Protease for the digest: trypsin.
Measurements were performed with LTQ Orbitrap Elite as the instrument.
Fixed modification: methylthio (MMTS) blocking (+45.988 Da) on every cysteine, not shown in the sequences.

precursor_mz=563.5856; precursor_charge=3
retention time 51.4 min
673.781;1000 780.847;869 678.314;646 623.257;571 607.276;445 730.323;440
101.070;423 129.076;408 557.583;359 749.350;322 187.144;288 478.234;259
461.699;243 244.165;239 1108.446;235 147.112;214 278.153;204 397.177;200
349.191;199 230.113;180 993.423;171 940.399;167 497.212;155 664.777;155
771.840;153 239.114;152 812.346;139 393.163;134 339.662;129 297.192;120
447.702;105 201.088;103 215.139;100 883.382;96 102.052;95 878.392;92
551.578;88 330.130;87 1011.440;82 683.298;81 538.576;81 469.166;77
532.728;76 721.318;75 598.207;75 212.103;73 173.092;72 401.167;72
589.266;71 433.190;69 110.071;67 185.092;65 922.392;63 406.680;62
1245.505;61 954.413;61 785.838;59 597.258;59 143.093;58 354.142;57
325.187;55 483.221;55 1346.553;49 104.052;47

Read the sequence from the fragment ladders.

Precursor at m/z 563.5856 and 3+, hence neutral mass 1687.735 Da.

Reading the y ions from the C-terminus, with water plus a proton (19.018) as the start:
y1 147.112: +128.094 = K
y2 278.153: +131.041 = M
y3 349.191: +71.038 = A
y4 478.234: +129.043 = E
y5 607.276: +129.042 = E
y6 678.314: +71.038 = A
y7 749.350: +71.036 = A
y8 878.392: +129.042 = E
y9 993.423: +115.031 = D
y10 1108.446: +115.023 = D
y11 1245.505: +137.059 = H
y12 1346.553: +101.048 = T
MH+ - last y ion: 342.19 = a gap consistent with R + W

Stepping through the b ions from the N-terminus, beginning from a proton (1.007):
b? 230.113: +229.106 = a gap consistent with Q + T
b? 940.399: +710.286 = a stretch that the mass alone does not identify
b? 1011.440: +71.041 = A

b 230.113 plus y 1346.553 differs from the neutral mass plus two protons by 113.08 = L/I

The steps fix {229.106}LTHDDEAAEEAMK, where a mass stands for residues that they leave open. Leu and Ile weigh the same, so both are written L.

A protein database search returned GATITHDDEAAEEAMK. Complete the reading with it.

The gap of 229.106 is GAT, calculated 229.106.
Its calculated mass is 1687.736 Da, and the precursor gives 1687.735.

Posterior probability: 0.99
Fragment annotation: y(1) (147.112), y(2) (278.153), y(3) (349.191), y(4) (478.234), y(5) (607.276), y(6) (678.314), y(6)++ (339.662), y(7) (749.350), y(8) (878.392), y(9) (993.423), y(9)++ (497.212), y(10) (1108.446), y(11) (1245.505), y(11)++ (623.257), y(12) (1346.553), y(12)++ (673.781), y(13)++ (730.323), y(14)++ (780.847), b(3) (230.113), b(9) (940.399), b(10) (1011.440), y(5)-H2O (589.266), y(12)-H2O++ (664.777), y(13)-H2O++ (721.318), y(14)-H2O++ (771.840), b(3)-H2O (212.103), b(4)-H2O (325.187), b(8)-H2O++ (397.177), b(9)-H2O (922.392), b(9)-H2O++ (461.699), b(12)-H2O++ (597.258), a(2) (101.070), p-H2O+++ (557.583), int. AT (173.092), int. TI-CO (187.144), int. EA (201.088), int. TI (215.139), int. TH (239.114), int. AEE (330.130), int. THD (354.142), int. EAAE (401.167), int. THDD (469.166), imm. M (104.052), imm. H (110.071)